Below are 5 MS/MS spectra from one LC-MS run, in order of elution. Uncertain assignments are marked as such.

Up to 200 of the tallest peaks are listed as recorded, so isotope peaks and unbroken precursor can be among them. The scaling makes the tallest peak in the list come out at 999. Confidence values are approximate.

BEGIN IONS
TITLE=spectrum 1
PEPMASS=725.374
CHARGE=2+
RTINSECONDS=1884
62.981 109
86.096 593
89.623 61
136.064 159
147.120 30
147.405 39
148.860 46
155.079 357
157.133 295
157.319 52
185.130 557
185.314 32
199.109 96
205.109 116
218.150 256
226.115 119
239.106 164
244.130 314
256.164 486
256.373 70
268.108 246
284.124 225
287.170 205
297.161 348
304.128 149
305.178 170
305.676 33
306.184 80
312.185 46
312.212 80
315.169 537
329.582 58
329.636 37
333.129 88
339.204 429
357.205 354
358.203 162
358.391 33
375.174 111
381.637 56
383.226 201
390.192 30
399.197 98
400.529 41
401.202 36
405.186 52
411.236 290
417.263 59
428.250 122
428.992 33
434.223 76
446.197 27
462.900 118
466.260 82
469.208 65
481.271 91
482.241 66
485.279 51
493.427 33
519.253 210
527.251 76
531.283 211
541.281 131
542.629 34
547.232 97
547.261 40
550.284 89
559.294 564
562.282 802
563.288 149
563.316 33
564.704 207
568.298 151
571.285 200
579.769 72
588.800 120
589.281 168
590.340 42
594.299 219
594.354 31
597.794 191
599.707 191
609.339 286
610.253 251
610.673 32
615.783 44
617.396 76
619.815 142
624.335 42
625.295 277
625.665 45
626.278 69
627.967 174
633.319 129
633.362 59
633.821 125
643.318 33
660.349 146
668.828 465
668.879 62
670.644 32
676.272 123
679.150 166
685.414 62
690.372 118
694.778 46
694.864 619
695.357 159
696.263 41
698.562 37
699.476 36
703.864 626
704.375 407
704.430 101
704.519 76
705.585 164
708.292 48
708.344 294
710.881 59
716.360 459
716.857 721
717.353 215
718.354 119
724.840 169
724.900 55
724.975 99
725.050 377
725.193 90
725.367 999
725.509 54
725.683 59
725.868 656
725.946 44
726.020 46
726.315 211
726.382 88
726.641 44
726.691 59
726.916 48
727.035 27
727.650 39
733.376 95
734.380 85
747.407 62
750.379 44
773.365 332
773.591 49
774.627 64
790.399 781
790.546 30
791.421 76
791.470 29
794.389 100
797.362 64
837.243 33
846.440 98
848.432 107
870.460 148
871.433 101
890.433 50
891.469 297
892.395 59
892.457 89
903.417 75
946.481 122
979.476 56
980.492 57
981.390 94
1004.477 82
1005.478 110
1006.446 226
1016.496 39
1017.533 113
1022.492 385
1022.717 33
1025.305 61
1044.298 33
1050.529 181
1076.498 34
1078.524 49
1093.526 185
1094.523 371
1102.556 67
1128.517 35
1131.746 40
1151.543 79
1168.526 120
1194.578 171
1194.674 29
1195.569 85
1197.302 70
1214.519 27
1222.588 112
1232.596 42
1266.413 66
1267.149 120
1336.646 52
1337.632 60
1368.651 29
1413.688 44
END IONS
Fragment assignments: 218.150 -> y2 +AK; 305.178 -> y3 +S; 434.223 -> y4 +E; 562.282 -> y6 +GA; 733.376 -> y7 +K[+43.0058]; 790.399 -> y8 +G; 891.469 -> y9 +T; 1022.492 -> y10 +M; 1093.526 -> y11 +A; 547.261 -> y11 2+; 1194.578 -> y12 +T; 597.794 -> y12 2+; 633.319 -> y13 2+ +A; 1336.646 -> y14 +A; 668.828 -> y14 2+; 185.130 -> b2 +IA; 256.164 -> b3 +A; 428.250 -> b5 +TA; 559.294 -> b6 +M; 660.349 -> b7 +T; 1232.596 -> b13; 287.170 -> y3-H2O; 773.365 -> y8-NH3; 1004.477 -> y10-H2O; 1005.478 -> y10-NH3; 1076.498 -> y11-NH3; 589.281 -> y12-NH3 2+; 339.204 -> b4-H2O; 541.281 -> b6-H2O; 870.460 -> b9-H2O; 871.433 -> b9-NH3; 1128.517 -> b12-NH3; 643.318 -> b14-H2O 2+; 157.133 -> a2; 716.360 -> p-H2O 2+; 716.857 -> p-NH3 2+; 725.367 -> p 2+; 244.130 -> internal AAT; 86.096 -> immonium L/I; 306.184 -> y3 13C; 563.288 -> y6 13C; 633.821 -> y13 2+ 13C; 717.353 -> p-NH3 2+ 13C; 725.868 -> p 2+ 13C; 734.380 -> y7 13C
Leading candidate: IAATAMTGK[+43.0058]GAESAK, probability 0.85
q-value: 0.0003
Precursor neutral mass: 1448.733 Da

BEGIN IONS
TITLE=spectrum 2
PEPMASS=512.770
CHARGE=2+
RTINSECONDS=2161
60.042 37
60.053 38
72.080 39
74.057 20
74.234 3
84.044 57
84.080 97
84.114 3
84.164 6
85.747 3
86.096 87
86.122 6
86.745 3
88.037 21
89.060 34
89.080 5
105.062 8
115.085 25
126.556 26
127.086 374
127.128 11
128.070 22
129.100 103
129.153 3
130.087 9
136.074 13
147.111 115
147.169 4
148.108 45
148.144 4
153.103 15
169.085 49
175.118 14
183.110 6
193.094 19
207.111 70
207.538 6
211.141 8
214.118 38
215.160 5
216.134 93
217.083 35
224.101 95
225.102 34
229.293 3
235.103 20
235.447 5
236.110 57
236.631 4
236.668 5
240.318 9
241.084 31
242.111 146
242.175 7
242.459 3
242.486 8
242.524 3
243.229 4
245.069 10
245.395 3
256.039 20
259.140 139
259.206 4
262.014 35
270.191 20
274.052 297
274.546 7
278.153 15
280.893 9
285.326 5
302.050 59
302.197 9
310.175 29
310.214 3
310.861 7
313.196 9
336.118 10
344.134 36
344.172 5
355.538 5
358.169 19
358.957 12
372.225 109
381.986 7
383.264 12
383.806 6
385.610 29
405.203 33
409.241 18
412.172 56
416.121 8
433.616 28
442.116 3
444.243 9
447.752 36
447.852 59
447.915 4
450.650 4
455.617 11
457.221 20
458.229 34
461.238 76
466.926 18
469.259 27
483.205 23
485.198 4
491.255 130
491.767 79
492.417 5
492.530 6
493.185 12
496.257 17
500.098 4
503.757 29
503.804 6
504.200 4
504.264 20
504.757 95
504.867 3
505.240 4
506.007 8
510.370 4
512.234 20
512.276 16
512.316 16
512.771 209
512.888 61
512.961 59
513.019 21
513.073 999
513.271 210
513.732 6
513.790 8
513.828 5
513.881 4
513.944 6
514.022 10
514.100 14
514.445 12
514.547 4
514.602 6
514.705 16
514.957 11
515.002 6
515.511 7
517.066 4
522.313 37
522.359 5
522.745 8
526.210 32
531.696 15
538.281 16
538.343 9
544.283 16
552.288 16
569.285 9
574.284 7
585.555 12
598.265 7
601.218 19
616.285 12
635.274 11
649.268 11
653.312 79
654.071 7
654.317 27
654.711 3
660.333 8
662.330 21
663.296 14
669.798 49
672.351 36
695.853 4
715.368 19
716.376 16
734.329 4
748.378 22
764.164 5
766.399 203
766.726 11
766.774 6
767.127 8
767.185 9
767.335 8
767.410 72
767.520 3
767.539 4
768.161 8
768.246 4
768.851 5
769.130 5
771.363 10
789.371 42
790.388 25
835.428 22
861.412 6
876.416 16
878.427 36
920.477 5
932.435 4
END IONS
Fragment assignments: 147.111 -> y1 +K; 310.175 -> y2 +Y; 409.241 -> y3 +V; 538.281 -> y4 +E; 653.312 -> y5 +D; 766.399 -> y6 +I; 469.259 -> y7 2+ +K[+43.0058]; 259.140 -> b2 +SK[+43.0058]; 372.225 -> b3 +I; 616.285 -> b5 +DE; 715.368 -> b6 +V; 878.427 -> b7 +Y; 129.100 -> y1-H2O; 130.087 -> y1-NH3; 748.378 -> y6-H2O; 920.477 -> y7-NH3; 242.111 -> b2-NH3; 861.412 -> b7-NH3; 503.757 -> p-H2O 2+; 512.771 -> p 2+; 72.080 -> immonium V; 84.044 -> immonium E-H2O; 84.080 -> immonium K-NH3; 86.096 -> immonium L/I; 136.074 -> immonium Y; 654.317 -> y5 13C; 716.376 -> b6 13C
Leading candidate: SK[+43.0058]IDEVYK, probability 0.80; [+43.0058]-SKIDEVYK, probability 0.05
Protein: proline dehydrogenase (yusM, I3R1E5)
Organism: Haloferax mediterranei
Precursor neutral mass: 1023.525 Da

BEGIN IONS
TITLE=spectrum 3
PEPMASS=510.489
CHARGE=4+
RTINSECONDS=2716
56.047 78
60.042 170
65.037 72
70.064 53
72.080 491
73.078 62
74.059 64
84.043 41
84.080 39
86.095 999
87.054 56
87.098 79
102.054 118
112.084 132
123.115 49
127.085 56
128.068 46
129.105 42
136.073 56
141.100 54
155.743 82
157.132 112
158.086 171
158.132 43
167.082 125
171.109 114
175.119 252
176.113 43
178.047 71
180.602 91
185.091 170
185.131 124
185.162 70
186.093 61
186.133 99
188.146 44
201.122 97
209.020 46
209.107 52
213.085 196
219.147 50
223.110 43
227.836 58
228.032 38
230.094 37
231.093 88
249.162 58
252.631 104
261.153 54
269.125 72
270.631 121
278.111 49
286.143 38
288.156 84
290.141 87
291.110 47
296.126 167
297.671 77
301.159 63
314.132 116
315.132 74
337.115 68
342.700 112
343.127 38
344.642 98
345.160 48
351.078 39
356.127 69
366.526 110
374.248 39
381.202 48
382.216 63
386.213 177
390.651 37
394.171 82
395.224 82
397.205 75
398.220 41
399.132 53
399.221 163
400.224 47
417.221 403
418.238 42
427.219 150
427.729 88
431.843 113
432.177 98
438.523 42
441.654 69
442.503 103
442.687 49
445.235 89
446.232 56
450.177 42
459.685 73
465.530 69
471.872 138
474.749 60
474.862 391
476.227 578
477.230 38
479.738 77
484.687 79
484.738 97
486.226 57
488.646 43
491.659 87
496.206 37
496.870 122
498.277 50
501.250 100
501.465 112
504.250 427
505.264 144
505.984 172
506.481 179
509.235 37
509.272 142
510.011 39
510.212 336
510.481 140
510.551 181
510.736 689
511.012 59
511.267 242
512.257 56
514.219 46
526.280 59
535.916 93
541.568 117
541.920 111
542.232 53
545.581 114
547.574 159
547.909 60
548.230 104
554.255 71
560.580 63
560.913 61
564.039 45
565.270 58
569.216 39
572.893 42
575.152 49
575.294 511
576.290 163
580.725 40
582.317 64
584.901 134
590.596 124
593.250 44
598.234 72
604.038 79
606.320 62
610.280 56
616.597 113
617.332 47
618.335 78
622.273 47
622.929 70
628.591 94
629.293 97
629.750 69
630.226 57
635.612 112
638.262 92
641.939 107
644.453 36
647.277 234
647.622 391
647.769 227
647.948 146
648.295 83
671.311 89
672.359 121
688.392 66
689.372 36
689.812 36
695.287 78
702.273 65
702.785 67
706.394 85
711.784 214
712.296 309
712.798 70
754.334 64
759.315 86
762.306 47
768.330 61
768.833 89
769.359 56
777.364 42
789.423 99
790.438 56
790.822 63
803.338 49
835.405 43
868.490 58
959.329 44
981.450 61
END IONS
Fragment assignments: 175.119 -> y1 +R; 180.602 -> y3 2+ +GQ; 417.221 -> y4 +G; 504.250 -> y5 +S; 252.631 -> y5 2+; 617.332 -> y6 +L; 547.574 -> y15 3+; 590.596 -> y16 3+ +E; 399.221 -> b4; 554.255 -> b10 2+; 647.277 -> b12 2+ +AD; 768.330 -> b14 2+ +EL; 638.262 -> b12-H2O 2+; 702.785 -> b13-H2O 2+; 803.338 -> b15-NH3 2+; 129.105 -> a2; 505.984 -> p-H2O 4+; 72.080 -> immonium V; 84.043 -> immonium E-H2O; 86.095 -> immonium L/I; 87.054 -> immonium N; 102.054 -> immonium E; 87.098 -> immonium L/I 13C; 400.224 -> b4 13C; 547.909 -> y15 3+ 13C; 768.833 -> b14 2+ 13C
Leading candidate: VGLEGVENDRADELSGGQR + a potassium ion in place of a proton (+37.956 Da) (site open), probability 0.40
Precursor neutral mass: 2037.927 Da

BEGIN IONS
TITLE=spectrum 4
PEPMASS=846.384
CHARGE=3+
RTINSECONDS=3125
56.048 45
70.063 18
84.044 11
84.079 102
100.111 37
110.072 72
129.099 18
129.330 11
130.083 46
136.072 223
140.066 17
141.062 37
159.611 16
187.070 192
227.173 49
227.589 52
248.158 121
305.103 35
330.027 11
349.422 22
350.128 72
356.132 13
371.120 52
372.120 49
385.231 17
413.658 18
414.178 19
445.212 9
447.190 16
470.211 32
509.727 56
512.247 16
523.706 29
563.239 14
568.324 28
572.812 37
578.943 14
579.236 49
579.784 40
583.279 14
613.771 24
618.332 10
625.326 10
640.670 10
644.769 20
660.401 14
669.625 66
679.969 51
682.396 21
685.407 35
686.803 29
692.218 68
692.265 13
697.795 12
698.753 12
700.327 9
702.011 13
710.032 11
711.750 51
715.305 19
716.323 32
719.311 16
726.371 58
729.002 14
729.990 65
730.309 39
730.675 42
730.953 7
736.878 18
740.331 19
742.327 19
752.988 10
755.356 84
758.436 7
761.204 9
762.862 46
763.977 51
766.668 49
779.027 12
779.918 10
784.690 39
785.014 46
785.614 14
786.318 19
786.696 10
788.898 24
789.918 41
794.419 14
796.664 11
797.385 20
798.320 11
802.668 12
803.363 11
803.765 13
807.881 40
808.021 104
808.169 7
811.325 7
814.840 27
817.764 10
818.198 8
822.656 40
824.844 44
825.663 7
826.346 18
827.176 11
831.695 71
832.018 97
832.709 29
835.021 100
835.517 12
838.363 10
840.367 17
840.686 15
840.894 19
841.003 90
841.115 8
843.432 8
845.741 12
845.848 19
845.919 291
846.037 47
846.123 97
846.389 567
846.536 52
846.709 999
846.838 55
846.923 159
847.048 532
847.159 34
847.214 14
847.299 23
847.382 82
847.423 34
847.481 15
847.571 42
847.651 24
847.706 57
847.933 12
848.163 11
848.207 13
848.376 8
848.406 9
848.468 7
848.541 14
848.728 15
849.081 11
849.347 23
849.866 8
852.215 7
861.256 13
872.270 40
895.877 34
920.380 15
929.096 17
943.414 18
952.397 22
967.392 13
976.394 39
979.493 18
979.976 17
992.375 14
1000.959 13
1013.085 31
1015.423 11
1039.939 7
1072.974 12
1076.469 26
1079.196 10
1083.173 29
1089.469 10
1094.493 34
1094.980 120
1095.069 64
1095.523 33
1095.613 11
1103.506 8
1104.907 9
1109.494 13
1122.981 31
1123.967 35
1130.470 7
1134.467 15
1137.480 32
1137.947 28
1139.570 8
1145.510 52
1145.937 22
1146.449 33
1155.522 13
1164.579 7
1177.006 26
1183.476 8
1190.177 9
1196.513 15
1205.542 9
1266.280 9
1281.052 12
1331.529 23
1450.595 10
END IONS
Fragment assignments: none made
Leading candidate: unassigned
Precursor neutral mass: 2536.130 Da

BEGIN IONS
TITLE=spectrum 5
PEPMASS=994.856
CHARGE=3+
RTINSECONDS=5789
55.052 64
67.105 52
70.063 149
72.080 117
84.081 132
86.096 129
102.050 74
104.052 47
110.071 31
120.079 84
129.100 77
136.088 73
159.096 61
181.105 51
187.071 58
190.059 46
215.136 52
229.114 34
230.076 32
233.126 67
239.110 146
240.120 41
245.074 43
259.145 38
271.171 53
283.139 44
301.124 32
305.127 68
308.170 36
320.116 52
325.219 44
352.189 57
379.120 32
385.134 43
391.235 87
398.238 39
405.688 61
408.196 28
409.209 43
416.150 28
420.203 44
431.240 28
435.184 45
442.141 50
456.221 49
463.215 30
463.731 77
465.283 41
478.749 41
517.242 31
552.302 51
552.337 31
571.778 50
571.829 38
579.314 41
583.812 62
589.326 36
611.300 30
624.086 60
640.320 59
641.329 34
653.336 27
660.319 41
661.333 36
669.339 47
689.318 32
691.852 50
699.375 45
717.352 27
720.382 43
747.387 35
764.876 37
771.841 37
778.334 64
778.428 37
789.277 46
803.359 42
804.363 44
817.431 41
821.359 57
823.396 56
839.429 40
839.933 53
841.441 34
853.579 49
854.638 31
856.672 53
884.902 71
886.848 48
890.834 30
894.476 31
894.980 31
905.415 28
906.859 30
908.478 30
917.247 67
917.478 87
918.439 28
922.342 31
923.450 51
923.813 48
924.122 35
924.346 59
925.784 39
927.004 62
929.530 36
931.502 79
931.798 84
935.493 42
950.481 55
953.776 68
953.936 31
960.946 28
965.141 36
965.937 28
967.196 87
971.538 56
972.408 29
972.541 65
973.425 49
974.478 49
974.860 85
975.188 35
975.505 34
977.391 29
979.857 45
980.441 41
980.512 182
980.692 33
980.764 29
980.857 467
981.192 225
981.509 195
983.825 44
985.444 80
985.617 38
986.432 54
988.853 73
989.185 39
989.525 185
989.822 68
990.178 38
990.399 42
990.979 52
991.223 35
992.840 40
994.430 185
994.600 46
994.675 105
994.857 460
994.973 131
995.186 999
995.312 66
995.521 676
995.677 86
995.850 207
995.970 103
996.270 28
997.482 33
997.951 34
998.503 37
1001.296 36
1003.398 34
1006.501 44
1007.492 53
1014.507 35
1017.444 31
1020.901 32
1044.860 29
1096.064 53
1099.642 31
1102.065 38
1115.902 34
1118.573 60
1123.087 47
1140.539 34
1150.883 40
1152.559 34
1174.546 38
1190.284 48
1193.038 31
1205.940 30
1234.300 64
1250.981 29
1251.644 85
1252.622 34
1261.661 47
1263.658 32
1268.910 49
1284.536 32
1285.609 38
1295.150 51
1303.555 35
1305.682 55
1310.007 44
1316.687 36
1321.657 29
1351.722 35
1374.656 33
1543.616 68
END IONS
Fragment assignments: none made
Leading candidate: unknown
Precursor neutral mass: 2981.546 Da

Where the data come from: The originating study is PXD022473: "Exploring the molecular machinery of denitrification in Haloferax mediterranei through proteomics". Sample species: Haloferax mediterranei ATCC 33500. Proteins were proteolysed with trypsin. Fragmentation method: CID.